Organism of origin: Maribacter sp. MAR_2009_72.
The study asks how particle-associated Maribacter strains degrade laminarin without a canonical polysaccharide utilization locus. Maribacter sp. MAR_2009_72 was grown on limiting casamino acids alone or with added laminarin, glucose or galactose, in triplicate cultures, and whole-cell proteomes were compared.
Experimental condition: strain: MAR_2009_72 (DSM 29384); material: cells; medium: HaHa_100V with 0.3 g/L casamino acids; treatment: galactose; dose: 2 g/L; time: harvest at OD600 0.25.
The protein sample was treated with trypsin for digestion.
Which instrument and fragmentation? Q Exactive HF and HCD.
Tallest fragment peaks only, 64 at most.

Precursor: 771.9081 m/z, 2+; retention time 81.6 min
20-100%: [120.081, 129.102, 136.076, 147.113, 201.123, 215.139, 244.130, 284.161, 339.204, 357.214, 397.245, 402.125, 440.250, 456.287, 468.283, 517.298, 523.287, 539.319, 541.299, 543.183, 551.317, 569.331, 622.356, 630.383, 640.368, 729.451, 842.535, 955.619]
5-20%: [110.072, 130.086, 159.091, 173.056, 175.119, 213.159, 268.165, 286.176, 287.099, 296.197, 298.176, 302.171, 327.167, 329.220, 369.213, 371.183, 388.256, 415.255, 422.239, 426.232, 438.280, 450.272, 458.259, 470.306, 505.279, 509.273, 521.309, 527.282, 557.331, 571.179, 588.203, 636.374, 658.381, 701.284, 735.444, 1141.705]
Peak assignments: y1 +K = 147.113; y3 +QL = 388.256; y4 +E = 517.298; y5 +L = 630.383; y6 +V = 729.451; y7 +L = 842.535; y8 +I = 955.619; y9 +W = 1141.705; b2 +DG = 173.056; b3 +N = 287.099; b4 +D = 402.125; b5 +W = 588.203; b6 +I = 701.284; y1-18 = 129.102; y1-17 = 130.086; b5-17 = 571.179; immonium W = 159.091
Interpretation: DGNDWILVLEQLK (confidence 90%)
Modifications: none
Chemical formula: C70H111N17O22
Precursor mass error: -4.7 ppm
Backbone bonds with an ion: 10 of 12
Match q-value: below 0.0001
Residues whose order the peaks leave open: D1-G2, Q11-L12